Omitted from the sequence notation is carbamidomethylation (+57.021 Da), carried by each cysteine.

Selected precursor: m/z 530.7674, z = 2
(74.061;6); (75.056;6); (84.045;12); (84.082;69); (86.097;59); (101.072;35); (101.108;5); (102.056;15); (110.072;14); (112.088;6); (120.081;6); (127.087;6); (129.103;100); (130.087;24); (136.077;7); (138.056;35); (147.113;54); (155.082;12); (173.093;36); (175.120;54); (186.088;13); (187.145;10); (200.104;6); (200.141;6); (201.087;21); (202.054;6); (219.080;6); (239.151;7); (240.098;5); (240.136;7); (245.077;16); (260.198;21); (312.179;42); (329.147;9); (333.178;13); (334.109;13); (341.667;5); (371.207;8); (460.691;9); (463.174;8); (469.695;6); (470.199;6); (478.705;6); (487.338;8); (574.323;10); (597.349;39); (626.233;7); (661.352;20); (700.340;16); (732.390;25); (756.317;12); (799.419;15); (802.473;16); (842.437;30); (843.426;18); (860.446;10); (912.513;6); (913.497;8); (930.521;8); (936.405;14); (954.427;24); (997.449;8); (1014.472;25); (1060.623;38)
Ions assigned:
* 84.05 = imm. E-H2O
* 84.08 = imm. K-NH3
* 86.10 = imm. L/I
* 101.07 = imm. Q
* 101.11 = imm. K
* 102.06 = imm. E
* 129.10 = y1-H2O
* 130.09 = y1-NH3
* 147.11 = y1
* 173.09 = a2
* 201.09 = b2
* 329.15 = b3
* 333.18 = y3
* 574.32 = y5
* 661.35 = y6
* 732.39 = y7
* 842.44 = y8-H2O
* 843.43 = y8-NH3
* 860.45 = y8
Top hit: AEQASLQADK (prob. 99%)
Mods: none
Precursor error: +0.6 ppm
Explained intensity: 48%
Bonds covered: 6 of 9
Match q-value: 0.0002
Observed mass: 1059.520 Da
Stretches of unproven order: A1-E2, L6-Q7, A8-D9

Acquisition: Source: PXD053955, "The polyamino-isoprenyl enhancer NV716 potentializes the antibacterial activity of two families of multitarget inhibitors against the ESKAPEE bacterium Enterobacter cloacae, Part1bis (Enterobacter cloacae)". Taxon: Enterobacter cloacae. Conditions of this sample: strain: ATCC 23355; material: cell lysate; extract: streptavidin enrichment of click-labelled proteins. Proteolysis was carried out with trypsin. Instrument used: Q Exactive Plus. Charge deconvolution was applied to those fragments whose charge was readable.